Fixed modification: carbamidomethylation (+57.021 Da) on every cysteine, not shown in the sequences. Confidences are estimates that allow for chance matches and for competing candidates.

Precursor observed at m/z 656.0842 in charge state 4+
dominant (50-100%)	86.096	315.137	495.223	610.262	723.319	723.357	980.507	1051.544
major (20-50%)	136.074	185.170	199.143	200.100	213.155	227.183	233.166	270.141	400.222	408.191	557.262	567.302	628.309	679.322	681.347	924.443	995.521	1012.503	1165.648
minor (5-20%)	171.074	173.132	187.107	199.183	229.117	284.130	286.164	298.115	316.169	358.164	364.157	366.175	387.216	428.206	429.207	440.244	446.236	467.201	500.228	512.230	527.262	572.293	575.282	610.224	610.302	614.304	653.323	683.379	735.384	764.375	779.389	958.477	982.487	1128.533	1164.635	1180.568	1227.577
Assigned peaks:
408.191 → y3
495.223 → y4
200.100 → b2
428.206 → b4
557.262 → b5
86.096 → imm L/I
Best candidate: AQDIEAGDGTTSVVIIAGSLLDSCTK, probability 0.60
Neutral mass: 2620.308 Da

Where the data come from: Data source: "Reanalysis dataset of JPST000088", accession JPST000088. Sample: Homo sapiens. The digestion used trypsin. Acquired on TripleTOF 5600.